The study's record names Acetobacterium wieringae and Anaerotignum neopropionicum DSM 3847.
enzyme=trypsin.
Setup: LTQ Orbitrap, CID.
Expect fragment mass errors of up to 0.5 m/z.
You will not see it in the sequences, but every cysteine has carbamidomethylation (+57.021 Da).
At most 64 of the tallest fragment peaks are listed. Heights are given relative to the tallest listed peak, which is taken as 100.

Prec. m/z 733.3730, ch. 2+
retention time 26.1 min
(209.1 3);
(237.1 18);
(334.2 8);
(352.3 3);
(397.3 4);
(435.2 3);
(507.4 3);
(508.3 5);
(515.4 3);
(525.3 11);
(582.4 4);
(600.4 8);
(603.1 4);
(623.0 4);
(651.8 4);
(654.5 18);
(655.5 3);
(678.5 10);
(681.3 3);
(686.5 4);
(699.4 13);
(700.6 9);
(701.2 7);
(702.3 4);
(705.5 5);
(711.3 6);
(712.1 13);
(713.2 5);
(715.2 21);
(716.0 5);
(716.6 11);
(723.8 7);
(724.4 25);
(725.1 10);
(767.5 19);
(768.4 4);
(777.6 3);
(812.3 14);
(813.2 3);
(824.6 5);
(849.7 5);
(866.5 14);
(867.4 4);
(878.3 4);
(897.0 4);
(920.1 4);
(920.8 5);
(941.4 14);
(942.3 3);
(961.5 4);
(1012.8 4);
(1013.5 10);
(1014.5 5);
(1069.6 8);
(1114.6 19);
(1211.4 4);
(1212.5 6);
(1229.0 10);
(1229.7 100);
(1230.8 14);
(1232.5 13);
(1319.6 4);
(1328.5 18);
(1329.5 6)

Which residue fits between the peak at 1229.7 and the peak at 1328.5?
Spacing 98.8 -> valine (V), residue mass 99.1.

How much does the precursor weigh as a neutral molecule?
First m/z − 1.00728, then × 2: 1464.731 Da.

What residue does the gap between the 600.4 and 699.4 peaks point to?
The gap is 99.0, which matches valine (V), residue mass 99.1.

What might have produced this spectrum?
HVDTFVLEQYSK [very strong, 99%]

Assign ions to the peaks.
397.3	y3
525.3	y4
654.5	y5
767.5	y6
866.5	y7
1013.5	y8
1114.6	y9
1229.7	y10
1328.5	y11
237.1	b2
352.3	b3
600.4	b5
699.4	b6
812.3	b7
941.4	b8
1069.6	b9
1232.5	b10
1319.6	b11
508.3	y4-NH3
1212.5	y10-NH3
334.2	b3-H2O
435.2	b4-H2O
582.4	b5-H2O
681.3	b6-H2O
209.1	a2
724.4	p-H2O(2+)
655.5	y5 isotope
768.4	y6 isotope
813.2	b7 isotope
867.4	y7 isotope
942.3	b8 isotope
1014.5	y8 isotope
1230.8	y10 isotope
1329.5	y11 isotope

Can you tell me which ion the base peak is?
Ion y10 is the peak at m/z 1229.7: the last 10 residues (DTFVLEQYSK), charge 1+.